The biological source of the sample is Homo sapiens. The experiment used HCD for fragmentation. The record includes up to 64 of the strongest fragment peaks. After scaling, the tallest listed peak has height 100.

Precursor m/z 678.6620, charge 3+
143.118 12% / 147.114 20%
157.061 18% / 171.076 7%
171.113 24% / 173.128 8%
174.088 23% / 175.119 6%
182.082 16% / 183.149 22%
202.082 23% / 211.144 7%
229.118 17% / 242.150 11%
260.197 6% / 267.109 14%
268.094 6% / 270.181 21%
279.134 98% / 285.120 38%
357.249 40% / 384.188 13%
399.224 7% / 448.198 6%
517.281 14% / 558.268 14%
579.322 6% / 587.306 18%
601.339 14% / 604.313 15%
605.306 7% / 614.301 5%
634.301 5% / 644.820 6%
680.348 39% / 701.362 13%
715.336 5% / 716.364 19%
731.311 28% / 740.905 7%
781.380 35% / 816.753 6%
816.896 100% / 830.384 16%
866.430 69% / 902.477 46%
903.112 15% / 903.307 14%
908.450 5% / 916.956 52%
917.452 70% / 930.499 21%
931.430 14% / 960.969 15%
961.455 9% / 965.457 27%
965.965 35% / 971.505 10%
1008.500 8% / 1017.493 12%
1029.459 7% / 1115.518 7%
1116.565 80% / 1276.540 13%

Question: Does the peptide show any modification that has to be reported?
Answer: Yes, carbamidomethylation on C6, deamidation on N10 and carbamidomethylation on C15.

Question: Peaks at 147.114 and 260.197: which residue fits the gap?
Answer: The spacing of 113.083 matches leucine or isoleucine (L/I), whose residue mass is 113.084.

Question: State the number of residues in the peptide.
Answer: Number of residues: 18.

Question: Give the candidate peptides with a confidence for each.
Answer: NSTVAC(cam)IDRN(deam)GLQSC(cam)PIK
Confidence in the match: 0.95
Also possible: none in contention

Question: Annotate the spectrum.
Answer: [(143.118, "VA-CO internal"), (147.114, "y1"), (171.113, "VA internal"), (174.088, "a2"), (183.149, "PI-CO internal"), (202.082, "b2"), (211.144, "PI internal"), (229.118, "ID internal"), (242.150, "LQ internal"), (260.197, "y2"), (285.120, "b3-H2O"), (357.249, "y3"), (384.188, "b4-H2O"), (517.281, "y4"), (587.306, "y10 2+"), (604.313, "y5"), (644.820, "y11 2+"), (701.362, "y12 2+"), (781.380, "y13 2+"), (816.896, "y14 2+"), (866.430, "y15 2+"), (902.477, "y8"), (916.956, "y16 2+"), (917.452, "y16 2+ M+1"), (1017.493, "parent 2+")]

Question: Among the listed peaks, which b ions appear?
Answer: b2.

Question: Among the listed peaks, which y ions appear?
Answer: y1, y2, y3, y4, y5, y8, y10, y11, y12, y13, y14, y15 and y16.

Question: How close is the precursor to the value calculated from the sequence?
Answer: Computed m/z 678.6629, giving -1.4 ppm error.